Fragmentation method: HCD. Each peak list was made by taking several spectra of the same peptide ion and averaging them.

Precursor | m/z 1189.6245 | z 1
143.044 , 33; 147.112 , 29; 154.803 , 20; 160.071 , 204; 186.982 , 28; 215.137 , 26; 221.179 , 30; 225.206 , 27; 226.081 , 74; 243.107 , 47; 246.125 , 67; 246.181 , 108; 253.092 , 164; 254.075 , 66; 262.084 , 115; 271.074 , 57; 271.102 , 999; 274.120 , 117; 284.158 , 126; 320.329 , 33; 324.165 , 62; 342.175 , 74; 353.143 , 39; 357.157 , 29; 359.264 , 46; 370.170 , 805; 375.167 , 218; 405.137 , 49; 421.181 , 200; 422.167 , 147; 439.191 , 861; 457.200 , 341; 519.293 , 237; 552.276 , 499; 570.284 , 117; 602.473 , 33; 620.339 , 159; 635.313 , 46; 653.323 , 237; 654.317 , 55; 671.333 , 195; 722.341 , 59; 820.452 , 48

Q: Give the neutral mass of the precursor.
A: Neutral mass: 1188.617 Da; formula: (m/z − 1.00728) × 1.

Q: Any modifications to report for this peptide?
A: Yes, modified as follows: formylation on N1 and carbamidomethylation on C7.

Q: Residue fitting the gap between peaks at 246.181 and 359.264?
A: A residue mass of 113.084, that of leucine or isoleucine (L/I), matches the observed gap of 113.083.

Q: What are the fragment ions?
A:
147.112	y1+
215.137	int(LT)
243.107	a2+
246.125	int(C[+57.0215]L-CO)
246.181	y2+
262.084	int(TC[+57.0215])
271.102	b2+
274.120	int(C[+57.0215]L)
342.175	a3+
357.157	int(LTC[+57.0215]-H2O)
359.264	y3+
370.170	b3+
375.167	int(LTC[+57.0215])
457.200	b4+
519.293	y4+
552.276	b5-H2O+
570.284	b5+
620.339	y5+
653.323	b6-H2O+
654.317	b6-H2O+ isotope
671.333	b6+
820.452	y7+

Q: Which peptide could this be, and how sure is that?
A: N[+27.9949]QVSLTC[+57.0215]LVK
P(correct): 99%

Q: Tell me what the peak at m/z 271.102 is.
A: The peak at m/z 271.102 is b2+: the first 2 residues (NQ), charge 1+.

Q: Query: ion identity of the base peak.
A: The ion b2+ gives the peak at m/z 271.102; it corresponds to the first 2 residues (NQ), charge 1+.

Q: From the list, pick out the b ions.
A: b2, b3, b4, b5 and b6.